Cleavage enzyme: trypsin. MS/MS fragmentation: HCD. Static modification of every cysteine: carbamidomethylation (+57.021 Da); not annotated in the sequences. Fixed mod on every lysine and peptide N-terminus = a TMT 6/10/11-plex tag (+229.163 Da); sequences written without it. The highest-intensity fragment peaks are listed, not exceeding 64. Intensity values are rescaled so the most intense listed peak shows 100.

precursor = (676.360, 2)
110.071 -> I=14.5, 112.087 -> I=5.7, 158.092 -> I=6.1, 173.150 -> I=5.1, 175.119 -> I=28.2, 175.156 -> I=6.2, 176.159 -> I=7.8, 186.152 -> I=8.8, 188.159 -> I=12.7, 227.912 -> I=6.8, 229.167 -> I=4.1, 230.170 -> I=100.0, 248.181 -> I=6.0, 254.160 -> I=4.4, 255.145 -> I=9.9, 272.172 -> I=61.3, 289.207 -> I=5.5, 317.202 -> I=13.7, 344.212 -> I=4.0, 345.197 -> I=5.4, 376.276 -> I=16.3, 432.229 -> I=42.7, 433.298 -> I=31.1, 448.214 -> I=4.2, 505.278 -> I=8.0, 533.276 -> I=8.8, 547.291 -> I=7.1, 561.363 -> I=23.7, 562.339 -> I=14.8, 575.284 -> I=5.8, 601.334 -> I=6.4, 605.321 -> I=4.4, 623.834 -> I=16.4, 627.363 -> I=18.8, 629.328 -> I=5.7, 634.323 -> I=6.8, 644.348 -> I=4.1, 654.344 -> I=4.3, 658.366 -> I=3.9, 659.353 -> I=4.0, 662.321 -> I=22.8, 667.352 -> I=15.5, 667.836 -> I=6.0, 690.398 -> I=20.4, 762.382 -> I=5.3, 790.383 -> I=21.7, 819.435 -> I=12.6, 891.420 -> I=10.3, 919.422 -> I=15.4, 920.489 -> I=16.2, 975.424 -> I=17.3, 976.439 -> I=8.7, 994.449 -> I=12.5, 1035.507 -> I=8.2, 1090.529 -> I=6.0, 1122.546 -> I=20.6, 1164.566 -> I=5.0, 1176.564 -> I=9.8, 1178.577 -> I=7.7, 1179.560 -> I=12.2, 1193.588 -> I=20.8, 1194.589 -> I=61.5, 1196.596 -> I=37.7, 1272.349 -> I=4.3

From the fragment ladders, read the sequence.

Converting the precursor at m/z 676.360 (2+) to neutral mass gives 1350.705 Da.

Take water plus a proton (19.018) as the start and read the y series from the C-terminus:
y1 376.276: +357.258 = K(+229.16)
y2 433.298: +57.022 = G
y3 562.339: +129.041 = E
y4 690.398: +128.059 = Q
y5 819.435: +129.037 = E
y6 920.489: +101.054 = T
y7 1035.507: +115.018 = D
How far from the last y ion to MH+? 316.21 = S with the terminal +229.16

b ions read from the N-terminal end; the starting point is a proton (1.007):
b1 317.202: +316.195 = S with the terminal +229.16
b2 432.229: +115.027 = D
b3 533.276: +101.047 = T
b4 662.321: +129.045 = E
b5 790.383: +128.062 = Q
b6 919.422: +129.039 = E
b7 976.439: +57.017 = G
From the last b ion to the whole peptide (MH+, less water): 357.26 = K(+229.16)

The matching sequence is SDTEQEGK, which has a calculated mass of 1350.703 Da.

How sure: high
Peak labels:
376.28 → y1
433.30 → y2
562.34 → y3
690.40 → y4
819.44 → y5
920.49 → y6
1035.51 → y7
317.20 → b1
432.23 → b2
533.28 → b3
662.32 → b4
790.38 → b5
919.42 → b6
976.44 → b7
289.21 → a1
505.28 → a3
634.32 → a4
762.38 → a5
891.42 → a6
667.35 → precursor-H2O 2+
230.17 → whole tag